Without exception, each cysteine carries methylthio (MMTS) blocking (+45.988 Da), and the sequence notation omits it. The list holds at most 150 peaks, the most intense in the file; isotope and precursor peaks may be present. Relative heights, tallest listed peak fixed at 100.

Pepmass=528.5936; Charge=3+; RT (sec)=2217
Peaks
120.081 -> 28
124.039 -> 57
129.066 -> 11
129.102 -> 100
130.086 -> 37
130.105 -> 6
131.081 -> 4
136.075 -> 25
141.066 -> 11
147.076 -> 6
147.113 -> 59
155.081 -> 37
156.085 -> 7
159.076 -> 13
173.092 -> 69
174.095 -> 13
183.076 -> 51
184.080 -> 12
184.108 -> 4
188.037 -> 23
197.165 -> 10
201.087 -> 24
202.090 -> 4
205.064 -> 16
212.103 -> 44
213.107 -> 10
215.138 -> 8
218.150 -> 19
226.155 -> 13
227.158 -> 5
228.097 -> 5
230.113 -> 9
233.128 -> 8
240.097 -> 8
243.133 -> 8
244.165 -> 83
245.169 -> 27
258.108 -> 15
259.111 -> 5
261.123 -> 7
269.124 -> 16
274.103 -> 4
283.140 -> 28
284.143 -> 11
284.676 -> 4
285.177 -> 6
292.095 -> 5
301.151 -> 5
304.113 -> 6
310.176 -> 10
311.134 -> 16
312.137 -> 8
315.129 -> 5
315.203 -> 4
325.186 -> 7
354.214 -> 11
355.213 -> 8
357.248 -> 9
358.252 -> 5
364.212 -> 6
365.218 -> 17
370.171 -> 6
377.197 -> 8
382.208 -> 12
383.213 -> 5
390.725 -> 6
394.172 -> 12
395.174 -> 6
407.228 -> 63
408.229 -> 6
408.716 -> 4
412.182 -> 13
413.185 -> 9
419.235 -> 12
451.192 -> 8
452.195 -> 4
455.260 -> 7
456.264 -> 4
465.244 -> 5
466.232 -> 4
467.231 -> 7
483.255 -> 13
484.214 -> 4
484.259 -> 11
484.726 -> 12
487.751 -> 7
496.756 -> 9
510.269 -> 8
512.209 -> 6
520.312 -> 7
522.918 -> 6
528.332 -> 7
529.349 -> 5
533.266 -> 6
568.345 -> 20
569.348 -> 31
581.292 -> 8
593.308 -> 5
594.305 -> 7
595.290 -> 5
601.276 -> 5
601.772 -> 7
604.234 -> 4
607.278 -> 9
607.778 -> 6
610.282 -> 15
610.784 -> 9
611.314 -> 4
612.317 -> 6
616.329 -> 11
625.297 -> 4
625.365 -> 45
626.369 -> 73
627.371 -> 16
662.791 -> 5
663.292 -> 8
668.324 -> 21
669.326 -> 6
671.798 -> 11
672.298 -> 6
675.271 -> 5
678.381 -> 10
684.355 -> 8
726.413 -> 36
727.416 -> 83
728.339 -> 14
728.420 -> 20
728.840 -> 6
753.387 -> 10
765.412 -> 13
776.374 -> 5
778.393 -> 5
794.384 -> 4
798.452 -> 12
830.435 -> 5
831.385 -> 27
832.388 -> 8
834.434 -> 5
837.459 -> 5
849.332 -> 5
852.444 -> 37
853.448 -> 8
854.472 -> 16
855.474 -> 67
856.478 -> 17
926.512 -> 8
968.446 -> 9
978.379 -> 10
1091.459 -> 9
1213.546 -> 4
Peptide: KLESSAHYSTDFAK (0.99)
Mods: none
Intensity explained: 24%
Bond coverage: 10 of 13
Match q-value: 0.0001
Measured neutral mass: 1582.759 Da
Order not fixed by the main ion series: S4-A6, T10-D11
Annotation: F immonium = 120.081, y1-H2O = 129.102, y1-NH3 = 130.086, y1-H2O M+1 = 130.105, Y immonium = 136.075, y1 = 147.113, y2 = 218.150, internal ESS = 304.113, y3 = 365.218, b7 2+ = 377.197, y8 2+ = 484.726, prec-NH3 3+ = 522.918, y5 = 581.292, b11-H2O 2+ = 601.276, b11-NH3 2+ = 601.772, y11 2+ = 607.278, y11 2+ M+1 = 607.778, b11 2+ = 610.282, b11 2+ M+1 = 610.784, b6 = 616.329, y12-H2O 2+ = 662.791, y6 = 668.324, y6 M+1 = 669.326, y12 2+ = 671.798, y12 2+ M+1 = 672.298, y13 2+ = 728.339, y13 2+ M+1 = 728.840, b7 = 753.387, y7 = 831.385, y7 M+1 = 832.388, y8 = 968.446, y11 = 1213.546
Looks chimeric with: EAGATGPNLPK, 2+, precursor 527.78. Ions: b2 = 201.087, y2 = 244.165, b3 = 258.108, y3 = 357.248, y5 = 568.345, y6 = 625.365, y7 = 726.413, y9 = 854.472

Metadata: The analysed material came from Marchantia polymorpha. Protease used: trypsin. Instrument: Orbitrap Exploris 480; fragmentation: HCD.